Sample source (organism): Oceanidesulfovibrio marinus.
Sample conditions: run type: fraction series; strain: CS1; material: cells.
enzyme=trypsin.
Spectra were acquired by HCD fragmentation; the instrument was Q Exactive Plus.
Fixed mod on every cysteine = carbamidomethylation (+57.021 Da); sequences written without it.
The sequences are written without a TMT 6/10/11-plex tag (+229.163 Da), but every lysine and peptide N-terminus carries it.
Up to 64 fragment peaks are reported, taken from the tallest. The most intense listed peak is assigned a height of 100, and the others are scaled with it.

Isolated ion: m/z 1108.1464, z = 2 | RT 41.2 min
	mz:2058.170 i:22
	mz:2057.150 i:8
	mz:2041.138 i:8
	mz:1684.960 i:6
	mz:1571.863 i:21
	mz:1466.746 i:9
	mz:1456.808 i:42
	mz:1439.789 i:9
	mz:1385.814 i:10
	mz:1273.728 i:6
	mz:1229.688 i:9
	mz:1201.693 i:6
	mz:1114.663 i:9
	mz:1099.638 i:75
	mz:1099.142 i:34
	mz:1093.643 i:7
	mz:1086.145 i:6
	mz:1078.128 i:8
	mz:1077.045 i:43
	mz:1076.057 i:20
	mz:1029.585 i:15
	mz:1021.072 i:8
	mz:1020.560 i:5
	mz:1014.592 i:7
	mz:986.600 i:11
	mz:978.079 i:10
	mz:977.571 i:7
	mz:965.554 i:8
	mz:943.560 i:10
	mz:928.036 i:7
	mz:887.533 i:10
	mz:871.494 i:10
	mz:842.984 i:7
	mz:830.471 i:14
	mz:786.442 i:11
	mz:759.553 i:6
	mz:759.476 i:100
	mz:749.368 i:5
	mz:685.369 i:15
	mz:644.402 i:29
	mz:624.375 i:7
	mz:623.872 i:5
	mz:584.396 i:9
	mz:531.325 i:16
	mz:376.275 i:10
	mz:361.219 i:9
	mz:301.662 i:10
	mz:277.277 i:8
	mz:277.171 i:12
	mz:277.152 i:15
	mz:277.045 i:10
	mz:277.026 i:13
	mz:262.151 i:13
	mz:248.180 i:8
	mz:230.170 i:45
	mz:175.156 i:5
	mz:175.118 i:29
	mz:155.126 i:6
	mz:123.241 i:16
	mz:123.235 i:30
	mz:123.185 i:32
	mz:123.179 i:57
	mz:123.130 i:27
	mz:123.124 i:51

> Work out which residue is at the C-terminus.
Arginine, written R.

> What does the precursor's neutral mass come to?
2214.278 Da = 2 × (m/z − 1.00728).

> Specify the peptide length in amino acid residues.
It has 17 residues.

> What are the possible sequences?
GKDQVQSALGEIGLVSR
Posterior probability: 0.99

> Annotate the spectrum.
ion	m/z
y1	175.118
cleaved tag	230.170
y2	262.151
y3	361.219
y5	531.325
y6	644.402
b3	759.476
b11++	786.442
y8	830.471
b12++	842.984
b13++	871.494
b4	887.533
b14++	928.036
y9	943.560
b15++	977.571
b15++ M+1	978.079
b5	986.600
y10	1014.592
precursor-H2O++	1099.142
precursor-NH3++	1099.638
b6	1114.663
b7	1201.693
y12	1229.688
b9	1385.814
y14-NH3	1439.789
y14	1456.808
b11	1571.863
b12	1684.960